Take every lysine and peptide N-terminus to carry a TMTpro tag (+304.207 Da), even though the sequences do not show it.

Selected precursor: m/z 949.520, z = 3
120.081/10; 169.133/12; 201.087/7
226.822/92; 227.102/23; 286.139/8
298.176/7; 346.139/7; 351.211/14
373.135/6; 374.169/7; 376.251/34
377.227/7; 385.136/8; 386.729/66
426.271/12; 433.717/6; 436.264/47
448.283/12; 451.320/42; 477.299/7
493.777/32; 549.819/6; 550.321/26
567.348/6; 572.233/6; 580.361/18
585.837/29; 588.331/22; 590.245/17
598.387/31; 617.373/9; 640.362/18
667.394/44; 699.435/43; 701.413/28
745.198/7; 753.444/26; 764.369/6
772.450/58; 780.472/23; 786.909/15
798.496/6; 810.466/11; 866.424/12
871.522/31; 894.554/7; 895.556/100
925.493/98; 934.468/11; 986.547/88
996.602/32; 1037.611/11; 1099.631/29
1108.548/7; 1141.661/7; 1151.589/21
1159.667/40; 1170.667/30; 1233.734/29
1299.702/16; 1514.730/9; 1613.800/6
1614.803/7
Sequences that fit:
1) ATYLGDPEFTDVPVSGLLSEK - 0.90
Modifications: only the fixed ones | Elemental formula: C117[13C]14H206N24[15N]4O41 | Monoisotopic mass: 2845.5246 Da | Explained intensity: 31% | Bond coverage: 14 of 20 | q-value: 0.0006 | From protein: Glutathione hydrolase proenzyme (ggt, Q6MHR2) | Protein positions: 336-356 | Measured neutral mass: 2845.538 Da | Residues the ladder does not order: P7-E8, F9-D11, P13-V14, S15-L17
Explained peaks:
b6	925.493
y3	667.394
y1	451.320
b1	376.251
y9	1233.734
b4	753.444
y4	780.472
b8	1151.589
b3	640.362
y2	580.361
internal-PEFTD	590.245
y7	1037.611
b5	810.466
Imm-F	120.081
b11	1514.730
y9(2+)	617.373
internal-LGD	286.139
b12 M+1	1614.803
internal-PEF	374.169
b2	477.299
internal-PVSGLL	567.348
b12	1613.800

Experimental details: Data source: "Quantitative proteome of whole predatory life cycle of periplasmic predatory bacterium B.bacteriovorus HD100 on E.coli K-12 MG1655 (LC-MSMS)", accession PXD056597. The sample material stems from Bdellovibrio bacteriovorus HD100. Sample conditions: strain: HD100 and K-12 MG1655; material: cell pellet; genotype: wild type; medium: Ca/HEPES buffer. Protein digestion was performed with trypsin. The data come from Orbitrap Fusion Lumos.